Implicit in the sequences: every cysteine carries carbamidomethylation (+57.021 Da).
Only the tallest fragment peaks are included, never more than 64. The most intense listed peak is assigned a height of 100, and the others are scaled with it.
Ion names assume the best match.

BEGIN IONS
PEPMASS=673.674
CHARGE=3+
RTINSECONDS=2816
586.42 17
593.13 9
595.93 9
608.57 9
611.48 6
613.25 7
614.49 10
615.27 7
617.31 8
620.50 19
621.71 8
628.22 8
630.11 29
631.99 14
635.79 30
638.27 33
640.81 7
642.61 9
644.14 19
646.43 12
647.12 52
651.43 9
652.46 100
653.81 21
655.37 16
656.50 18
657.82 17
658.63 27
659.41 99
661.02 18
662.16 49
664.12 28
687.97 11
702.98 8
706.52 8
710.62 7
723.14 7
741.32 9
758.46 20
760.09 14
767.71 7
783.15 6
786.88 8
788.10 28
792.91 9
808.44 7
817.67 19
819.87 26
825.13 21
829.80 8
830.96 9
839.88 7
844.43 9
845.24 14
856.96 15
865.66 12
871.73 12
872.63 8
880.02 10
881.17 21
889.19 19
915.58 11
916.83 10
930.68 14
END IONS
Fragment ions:
mz,ion
758.46,y6
638.27,y10++
702.98,y11++ +E
825.13,y13++ +DE
889.19,y14++ +K
635.79,y15+++ +Q
760.09,b12++
Candidates:
  [+43.0058]-AQKDEEKM[+15.9949]EIQEIQLK: 25%
  AQK[+43.0058]DEEKM[+15.9949]EIQEIQLK: 5%
  something unlisted: 70%
Measured neutral mass: 2018.000 Da

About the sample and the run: Source organism: Mus musculus. Conditions of this sample: strain: C57BL/6J; material: soleus muscle; treatment: hindlimb unloading. The enzyme used for digestion was trypsin. Instrument used: LTQ Orbitrap Elite. The fragment scans are low resolution (about ±0.5 m/z).